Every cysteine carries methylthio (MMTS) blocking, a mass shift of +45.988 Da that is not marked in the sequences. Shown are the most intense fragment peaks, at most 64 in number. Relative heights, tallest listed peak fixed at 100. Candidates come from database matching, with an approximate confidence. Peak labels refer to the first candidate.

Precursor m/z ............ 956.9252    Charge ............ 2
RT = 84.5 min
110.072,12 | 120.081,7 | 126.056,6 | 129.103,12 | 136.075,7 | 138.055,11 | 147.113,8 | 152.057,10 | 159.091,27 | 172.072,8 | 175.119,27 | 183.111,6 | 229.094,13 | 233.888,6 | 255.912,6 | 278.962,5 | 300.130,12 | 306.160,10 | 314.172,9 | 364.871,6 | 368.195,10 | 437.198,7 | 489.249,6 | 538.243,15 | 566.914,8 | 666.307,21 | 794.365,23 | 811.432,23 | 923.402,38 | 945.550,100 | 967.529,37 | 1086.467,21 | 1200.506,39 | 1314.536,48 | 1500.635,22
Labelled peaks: 175.12 (y1) | 306.16 (y2) | 437.20 (y3) | 538.24 (y4) | 666.31 (y5) | 794.37 (y6) | 923.40 (y7) | 1086.47 (y8) | 1200.51 (y9) | 1314.54 (y10) | 1500.64 (y11) | 172.07 (internal NG) | 229.09 (internal NN) | 300.13 (internal NGGA) | 136.08 (Y immonium) | 159.09 (W immonium)
Best match: LNGGAWNNYEQQTMMR [99%]
Modifications: none
Formula: C80H121N25O26S2
Monoisotopic mass: 1911.8356 Da
Precursor error: +0.1 ppm
Measured neutral mass: 1911.836 Da
Order not shown by the fragments: L1-A5

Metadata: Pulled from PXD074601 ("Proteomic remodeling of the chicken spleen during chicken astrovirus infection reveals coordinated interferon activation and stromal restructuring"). Sample species: Gallus gallus. Experimental condition: strain: specific-pathogen-free White Leghorn; material: spleen; time: 4 days post-infection. The digestion used trypsin. Instrument: Q Exactive.